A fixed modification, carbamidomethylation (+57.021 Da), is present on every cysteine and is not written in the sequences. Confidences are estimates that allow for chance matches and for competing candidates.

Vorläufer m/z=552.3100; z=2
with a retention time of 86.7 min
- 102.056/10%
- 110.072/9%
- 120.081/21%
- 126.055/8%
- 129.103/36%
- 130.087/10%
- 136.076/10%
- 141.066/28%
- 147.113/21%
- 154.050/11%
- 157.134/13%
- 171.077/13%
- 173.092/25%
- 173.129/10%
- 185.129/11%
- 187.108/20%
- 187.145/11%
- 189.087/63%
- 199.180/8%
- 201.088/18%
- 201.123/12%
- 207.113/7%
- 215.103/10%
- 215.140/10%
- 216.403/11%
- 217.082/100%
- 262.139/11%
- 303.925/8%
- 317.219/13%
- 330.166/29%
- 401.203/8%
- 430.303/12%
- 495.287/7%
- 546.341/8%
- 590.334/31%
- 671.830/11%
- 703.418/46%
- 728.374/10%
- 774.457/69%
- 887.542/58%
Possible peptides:
#1 SELALCLGLK, 0.99
Modified residues: only the fixed ones
Calculated monoisotopic mass: 1102.6056 Da
Precursor error: -0.2 ppm
Matched intensity: 64%
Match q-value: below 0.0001
Organism: Mus musculus
Peak assignments:
y(1): 147.113
y(3): 317.219
y(4): 430.303
y(5): 590.334
y(6): 703.418
y(7): 774.457
y(8): 887.542
b(2): 217.082
b(3): 330.166
b(4): 401.203
y(1)-H2O: 129.103
y(1)-NH3: 130.087
a(2): 189.087
int LA-CO: 157.134
int LA: 185.129
imm(E): 102.056

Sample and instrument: Organism: Mus musculus. Experimental condition: genotype: wild type; health: healthy. Digestion enzyme: trypsin. The spectra come from Q Exactive HF-X, and fragmentation was by HCD.